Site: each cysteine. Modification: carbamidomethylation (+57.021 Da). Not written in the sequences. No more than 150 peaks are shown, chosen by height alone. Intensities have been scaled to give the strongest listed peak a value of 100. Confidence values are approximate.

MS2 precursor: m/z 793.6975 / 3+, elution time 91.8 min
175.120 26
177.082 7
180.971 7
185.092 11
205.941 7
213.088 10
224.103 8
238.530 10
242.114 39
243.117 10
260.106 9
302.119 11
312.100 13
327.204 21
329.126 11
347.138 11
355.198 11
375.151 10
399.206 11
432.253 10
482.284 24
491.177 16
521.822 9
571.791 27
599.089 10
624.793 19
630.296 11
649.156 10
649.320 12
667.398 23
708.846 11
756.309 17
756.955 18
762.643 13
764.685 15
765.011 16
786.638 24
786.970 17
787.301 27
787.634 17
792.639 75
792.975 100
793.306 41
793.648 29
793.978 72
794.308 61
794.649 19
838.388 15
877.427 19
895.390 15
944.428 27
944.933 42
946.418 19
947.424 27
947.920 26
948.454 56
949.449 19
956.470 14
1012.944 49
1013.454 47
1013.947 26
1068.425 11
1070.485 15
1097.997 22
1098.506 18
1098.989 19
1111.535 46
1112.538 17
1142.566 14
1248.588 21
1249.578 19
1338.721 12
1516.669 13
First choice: SPGLMSEDSNLHYADIQVCSR
Conf.: confident, 99%
Modifications: only the fixed ones
Mass error: +3.2 ppm
Explained intensity: 32%
Protein match: Uncharacterized protein C11orf52 (C11orf52, Q96A22)
Position in protein: 66-86
Organism: Homo sapiens
Observed mass: 2378.071 Da
Order taken from the database: S6-L11, H12-Y13, D15-S20
Identified fragments:
* 175.120 = y1
* 877.427 = y7
* 948.454 = y8
* 1248.588 = y10
* 624.793 = y10^2
* 947.424 = y16^2
* 1012.944 = y17^2
* 1097.997 = y19^2
* 764.685 = y20^3
* 185.092 = b2
* 242.114 = b3
* 355.198 = b4
* 895.390 = y15-NH3^2
* 224.103 = b3-H2O
* 327.204 = a4
* 329.126 = int VCS-H2O
* 347.138 = int VCS
* 399.206 = int PGLM
* 243.117 = b3 iso1
* 947.920 = y16^2 iso1
* 1013.454 = y17^2 iso1
* 1013.947 = y17^2 iso2
* 1098.506 = y19^2 iso1

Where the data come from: Sample: Homo sapiens. The proteins were cleaved with trypsin. These are HCD spectra acquired on Q Exactive.